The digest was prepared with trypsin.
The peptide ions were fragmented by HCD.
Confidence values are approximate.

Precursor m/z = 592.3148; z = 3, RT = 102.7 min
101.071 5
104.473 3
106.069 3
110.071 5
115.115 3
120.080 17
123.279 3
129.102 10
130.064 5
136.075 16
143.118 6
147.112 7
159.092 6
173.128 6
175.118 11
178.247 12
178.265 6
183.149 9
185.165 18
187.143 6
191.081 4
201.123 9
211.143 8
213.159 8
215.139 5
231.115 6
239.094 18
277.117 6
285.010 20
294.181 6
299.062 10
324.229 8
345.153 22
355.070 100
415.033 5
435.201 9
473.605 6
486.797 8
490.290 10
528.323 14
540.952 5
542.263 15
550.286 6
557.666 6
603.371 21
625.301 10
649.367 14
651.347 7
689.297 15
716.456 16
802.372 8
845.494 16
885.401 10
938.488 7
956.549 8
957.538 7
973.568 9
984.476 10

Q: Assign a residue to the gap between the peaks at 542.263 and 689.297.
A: The difference is 147.034, which corresponds to methionine (M) with oxidation, residue mass 147.035.

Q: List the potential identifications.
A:
- KSYYM(+15.99)LQEILETIK (confidence 99%)

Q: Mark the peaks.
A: 101.071 (imm Q); 129.102 (y1-H2O); 136.075 (imm Y); 147.112 (y1); 345.153 (b5++); 490.290 (y4); 542.263 (b4); 603.371 (y5); 625.301 (b5-CH4SO); 689.297 (b5); 716.456 (y6); 802.372 (b6); 845.494 (y7); 956.549 (y8-NH3); 973.568 (y8)

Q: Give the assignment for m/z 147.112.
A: The ion y1 gives the peak at m/z 147.112; it corresponds to the last residue (K), charge 1+.

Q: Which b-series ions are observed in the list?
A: b4, b5 and b6.

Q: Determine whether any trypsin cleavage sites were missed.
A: After K1; 1 in total.